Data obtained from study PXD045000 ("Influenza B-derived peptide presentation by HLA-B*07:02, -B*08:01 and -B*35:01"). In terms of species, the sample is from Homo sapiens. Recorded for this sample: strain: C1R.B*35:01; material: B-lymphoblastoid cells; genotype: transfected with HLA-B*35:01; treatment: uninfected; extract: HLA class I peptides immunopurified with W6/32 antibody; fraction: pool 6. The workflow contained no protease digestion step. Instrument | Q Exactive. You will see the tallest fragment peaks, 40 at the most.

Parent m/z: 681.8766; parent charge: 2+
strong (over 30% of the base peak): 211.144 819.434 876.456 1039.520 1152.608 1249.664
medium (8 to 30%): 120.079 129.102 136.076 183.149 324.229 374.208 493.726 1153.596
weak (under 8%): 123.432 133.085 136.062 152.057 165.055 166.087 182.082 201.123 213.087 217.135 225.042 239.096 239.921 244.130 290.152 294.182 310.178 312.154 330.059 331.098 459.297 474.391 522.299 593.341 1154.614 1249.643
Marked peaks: 182.082 -> y1 +Y; 522.299 -> y4 +IAR; 593.341 -> y5 +A; 819.434 -> y7 +PE; 876.456 -> y8 +G; 1039.520 -> y9 +Y; 1152.608 -> y10 +L; 1249.664 -> y11 +P; 211.144 -> b2 +LP; 324.229 -> b3 +L; 183.149 -> a2; 374.208 -> int PLY; 136.076 -> Imm-Y
Sequence: LPLYGPEAIARY (99%)
Error: +3.2 ppm; Explained intensity: 73%; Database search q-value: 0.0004; Species: Homo sapiens